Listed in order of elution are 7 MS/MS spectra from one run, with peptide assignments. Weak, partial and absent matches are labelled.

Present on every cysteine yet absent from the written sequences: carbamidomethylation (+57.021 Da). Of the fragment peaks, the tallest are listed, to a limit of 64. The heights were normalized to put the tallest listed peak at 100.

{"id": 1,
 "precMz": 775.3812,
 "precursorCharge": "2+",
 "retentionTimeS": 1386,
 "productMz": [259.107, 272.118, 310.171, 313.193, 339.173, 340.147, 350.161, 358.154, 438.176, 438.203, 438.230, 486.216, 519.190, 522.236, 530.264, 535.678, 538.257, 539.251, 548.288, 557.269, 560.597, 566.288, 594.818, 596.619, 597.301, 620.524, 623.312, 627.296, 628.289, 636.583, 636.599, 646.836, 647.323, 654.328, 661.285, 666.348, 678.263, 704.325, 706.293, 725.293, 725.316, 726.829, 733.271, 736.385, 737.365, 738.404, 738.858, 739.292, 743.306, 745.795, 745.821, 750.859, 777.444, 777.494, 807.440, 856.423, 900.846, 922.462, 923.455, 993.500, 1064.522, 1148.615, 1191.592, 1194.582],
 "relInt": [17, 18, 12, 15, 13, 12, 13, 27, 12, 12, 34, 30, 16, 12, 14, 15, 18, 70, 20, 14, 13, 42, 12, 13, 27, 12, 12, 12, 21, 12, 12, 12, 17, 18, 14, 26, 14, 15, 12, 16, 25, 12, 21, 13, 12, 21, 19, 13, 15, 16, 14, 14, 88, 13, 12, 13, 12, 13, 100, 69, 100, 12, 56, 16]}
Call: EQ(+0.98)VQAADAAVQQYK
Confidence: 95%
Other contenders: none
Modifications: deamidation on Q2
Molecular formula: C66H104N18O25
Monoisotopic mass: 1548.7420 Da
Precursor error: +3.8 ppm
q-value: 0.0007
Taxon: Caulobacter vibrioides
Annotation:
310.171	y(2)
340.147	b(3)-H2O
358.154	b(3)
438.230	y(3)
486.216	b(4)
539.251	b(5)-H2O
566.288	y(4)
628.289	b(6)
725.316	b(7)-H2O
736.385	y(6)
743.306	b(7)
807.440	y(7)
922.462	y(8)
993.500	y(9)
1064.522	y(10)

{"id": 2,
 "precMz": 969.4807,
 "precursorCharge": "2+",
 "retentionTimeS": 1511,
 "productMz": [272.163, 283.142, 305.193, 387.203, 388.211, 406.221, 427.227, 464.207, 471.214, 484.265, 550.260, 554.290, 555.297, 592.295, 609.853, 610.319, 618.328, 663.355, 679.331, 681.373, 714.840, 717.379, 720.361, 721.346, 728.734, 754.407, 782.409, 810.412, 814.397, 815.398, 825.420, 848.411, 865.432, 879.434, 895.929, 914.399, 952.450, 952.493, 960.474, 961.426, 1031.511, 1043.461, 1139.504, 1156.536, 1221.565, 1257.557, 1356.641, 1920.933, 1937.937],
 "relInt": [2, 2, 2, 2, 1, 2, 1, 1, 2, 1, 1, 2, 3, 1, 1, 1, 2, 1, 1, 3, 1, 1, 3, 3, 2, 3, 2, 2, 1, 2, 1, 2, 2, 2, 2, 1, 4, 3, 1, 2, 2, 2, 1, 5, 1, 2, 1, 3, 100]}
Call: FYSIAVTNGHQQADTGTK
Confidence: 90%
Other contenders: none
Modifications: none
Molecular formula: C84H128N24O29
Monoisotopic mass: 1936.9279 Da
Precursor error: +9.8 ppm
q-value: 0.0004
Taxon: Caulobacter vibrioides
Termini: one end was not made by the enzyme
Annotation:
283.142	a(2)
592.295	y(6)
663.355	b(6)-H2O
681.373	b(6)
720.361	y(7)
782.409	b(7)
814.397	y(16)^2+
848.411	y(8)
879.434	b(8)-NH3
895.929	y(17)^2+
960.474	precursor-H2O^2+
1139.504	y(11)-NH3
1156.536	y(11)
1257.557	y(12)
1356.641	y(13)
1937.937	precursor

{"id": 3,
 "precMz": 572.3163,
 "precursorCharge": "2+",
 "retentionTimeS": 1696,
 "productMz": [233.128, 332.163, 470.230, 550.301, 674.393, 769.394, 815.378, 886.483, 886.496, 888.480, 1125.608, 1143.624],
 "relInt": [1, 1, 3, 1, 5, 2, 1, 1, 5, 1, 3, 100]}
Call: TRPDWLISR
Confidence: 80%
Other contenders: something else, probability 20%
Annotation:
470.230	b(4)
674.393	y(5)
769.394	b(6)
886.483	y(7)
1143.624	precursor

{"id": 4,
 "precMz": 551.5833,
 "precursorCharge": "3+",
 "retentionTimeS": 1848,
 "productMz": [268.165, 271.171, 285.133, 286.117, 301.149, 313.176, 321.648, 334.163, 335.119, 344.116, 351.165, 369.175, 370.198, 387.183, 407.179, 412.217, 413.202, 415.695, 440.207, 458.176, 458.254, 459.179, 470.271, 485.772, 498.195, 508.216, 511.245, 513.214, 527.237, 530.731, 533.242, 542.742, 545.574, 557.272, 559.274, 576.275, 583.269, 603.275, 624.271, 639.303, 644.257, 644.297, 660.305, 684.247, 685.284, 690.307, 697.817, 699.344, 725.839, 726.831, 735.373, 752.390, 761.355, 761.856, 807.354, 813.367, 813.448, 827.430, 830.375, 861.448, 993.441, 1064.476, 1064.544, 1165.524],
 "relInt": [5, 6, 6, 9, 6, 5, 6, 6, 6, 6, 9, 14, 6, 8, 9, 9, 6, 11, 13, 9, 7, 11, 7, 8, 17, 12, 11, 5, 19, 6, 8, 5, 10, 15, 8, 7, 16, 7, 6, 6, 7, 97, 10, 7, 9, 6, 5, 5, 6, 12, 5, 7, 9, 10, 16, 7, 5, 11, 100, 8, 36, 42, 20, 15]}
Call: MAGDLTAYWSGSHEK
Confidence: 99%
Other contenders: none
Modifications: none
Molecular formula: C72H105N19O24S
Monoisotopic mass: 1651.7301 Da
Precursor error: -1.2 ppm
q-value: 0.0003
Taxon: Caulobacter vibrioides
Termini: one end was not made by the enzyme
Annotation:
407.179	y(7)-NH3^2+
415.695	y(7)^2+
545.574	precursor-H2O^3+
557.272	y(5)
583.269	y(10)^2+
644.297	y(6)
660.305	b(7)
725.839	y(13)^2+
761.355	y(14)^2+
761.856	y(14)^2+ isotope
813.367	y(7)-NH3
830.375	y(7)
993.441	y(8)
1064.476	y(9)
1165.524	y(10)

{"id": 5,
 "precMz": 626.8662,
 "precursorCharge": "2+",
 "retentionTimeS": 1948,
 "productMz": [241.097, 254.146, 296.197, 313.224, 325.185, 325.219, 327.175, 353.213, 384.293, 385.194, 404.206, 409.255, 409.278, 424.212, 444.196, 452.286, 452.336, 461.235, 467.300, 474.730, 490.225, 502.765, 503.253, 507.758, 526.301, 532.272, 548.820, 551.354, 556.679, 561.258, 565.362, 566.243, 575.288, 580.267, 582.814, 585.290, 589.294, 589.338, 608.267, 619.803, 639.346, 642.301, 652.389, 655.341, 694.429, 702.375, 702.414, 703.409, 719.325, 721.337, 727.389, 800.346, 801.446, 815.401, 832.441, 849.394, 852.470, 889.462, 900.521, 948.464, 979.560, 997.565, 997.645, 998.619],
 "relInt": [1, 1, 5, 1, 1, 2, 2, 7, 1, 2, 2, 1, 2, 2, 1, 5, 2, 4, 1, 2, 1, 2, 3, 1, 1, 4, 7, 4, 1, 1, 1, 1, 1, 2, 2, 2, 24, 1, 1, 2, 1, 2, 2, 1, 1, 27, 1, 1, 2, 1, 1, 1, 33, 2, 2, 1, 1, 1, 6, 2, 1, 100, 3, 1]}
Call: VGVPVVIGAGGAEK
Confidence: 99%
Other contenders: none
Modifications: none
Molecular formula: C56H97N15O17
Monoisotopic mass: 1251.7187 Da
Precursor error: -0.7 ppm
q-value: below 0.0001
Taxon: Caulobacter vibrioides
Termini: one end was not made by the enzyme
Annotation:
296.197	int. VPV
353.213	b(4)
409.278	int. PVVI
452.286	b(5)
461.235	y(5)
532.272	y(6)
548.820	y(12)^2+
551.354	b(6)
589.294	y(7)
702.375	y(8)
801.446	y(9)
900.521	y(10)
979.560	y(11)-H2O
997.565	y(11)

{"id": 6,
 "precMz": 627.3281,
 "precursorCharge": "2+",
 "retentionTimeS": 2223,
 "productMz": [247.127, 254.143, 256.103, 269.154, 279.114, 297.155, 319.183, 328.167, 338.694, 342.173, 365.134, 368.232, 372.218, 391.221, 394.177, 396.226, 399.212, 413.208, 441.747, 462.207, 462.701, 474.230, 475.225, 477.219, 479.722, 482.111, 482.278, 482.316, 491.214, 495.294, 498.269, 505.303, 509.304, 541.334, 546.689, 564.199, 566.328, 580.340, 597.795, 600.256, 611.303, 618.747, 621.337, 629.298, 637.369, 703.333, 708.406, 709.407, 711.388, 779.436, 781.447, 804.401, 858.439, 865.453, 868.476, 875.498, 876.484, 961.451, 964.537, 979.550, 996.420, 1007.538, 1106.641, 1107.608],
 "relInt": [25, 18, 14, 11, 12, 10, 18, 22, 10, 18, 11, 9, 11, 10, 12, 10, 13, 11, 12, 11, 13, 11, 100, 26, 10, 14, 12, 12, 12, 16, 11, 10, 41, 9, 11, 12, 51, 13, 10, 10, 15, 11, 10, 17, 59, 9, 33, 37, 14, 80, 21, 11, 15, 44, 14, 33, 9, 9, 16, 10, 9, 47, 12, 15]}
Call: AAPGVIQAAPMVE
Confidence: 99%
Other contenders: none
Modifications: none
Molecular formula: C55H92N14O17S
Monoisotopic mass: 1252.6486 Da
Precursor error: -5.5 ppm
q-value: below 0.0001
Taxon: Caulobacter vibrioides
Termini: one end was not made by the enzyme
Annotation:
247.127	y(2)
297.155	b(4)
328.167	int. PMV
396.226	b(5)
475.225	y(4)
495.294	int. PGVIQ
509.304	b(6)
566.328	int. PGVIQA
637.369	b(7)
708.406	b(8)
779.436	b(9)
858.439	y(8)
876.484	b(10)
1007.538	b(11)

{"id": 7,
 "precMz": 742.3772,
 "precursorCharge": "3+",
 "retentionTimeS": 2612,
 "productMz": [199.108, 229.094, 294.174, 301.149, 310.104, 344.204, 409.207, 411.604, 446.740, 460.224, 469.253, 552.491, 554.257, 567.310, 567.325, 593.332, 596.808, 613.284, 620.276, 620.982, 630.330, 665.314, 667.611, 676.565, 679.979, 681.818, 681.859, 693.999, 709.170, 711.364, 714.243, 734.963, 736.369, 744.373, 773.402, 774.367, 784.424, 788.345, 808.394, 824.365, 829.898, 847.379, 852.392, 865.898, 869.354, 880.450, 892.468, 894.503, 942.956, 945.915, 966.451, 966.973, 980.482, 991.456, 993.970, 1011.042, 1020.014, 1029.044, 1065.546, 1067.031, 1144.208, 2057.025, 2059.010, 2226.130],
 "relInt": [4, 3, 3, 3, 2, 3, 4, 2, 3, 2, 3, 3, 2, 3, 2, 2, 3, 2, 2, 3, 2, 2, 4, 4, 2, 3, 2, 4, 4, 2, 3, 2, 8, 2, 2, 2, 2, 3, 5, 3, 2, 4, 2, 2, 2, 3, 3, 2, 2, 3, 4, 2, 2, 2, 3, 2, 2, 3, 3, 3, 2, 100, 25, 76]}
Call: PAPTTVFTSMDGKPTTLADFK
Confidence: 80%
Other contenders: something else, probability 20%
Annotation:
294.174	y(2)
301.149	int. DGK
409.207	y(3)
446.740	y(8)^2+
567.310	b(6)
593.332	y(5)
596.808	y(11)^2+
736.369	precursor-H2O^3+
808.394	b(16)-NH3^2+
829.898	y(15)^2+
892.468	y(8)
966.451	b(19)^2+
980.482	y(18)^2+
1020.014	y(19)-H2O^2+
2057.025	y(19)

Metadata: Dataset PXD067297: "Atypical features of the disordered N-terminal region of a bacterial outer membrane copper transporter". The sample was obtained from Caulobacter vibrioides NA1000. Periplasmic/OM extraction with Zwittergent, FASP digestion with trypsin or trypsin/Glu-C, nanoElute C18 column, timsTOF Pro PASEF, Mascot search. Experimental condition: strain: NA1000; medium: PYE. The protease used was trypsin. Spectra were acquired on timsTOF Pro.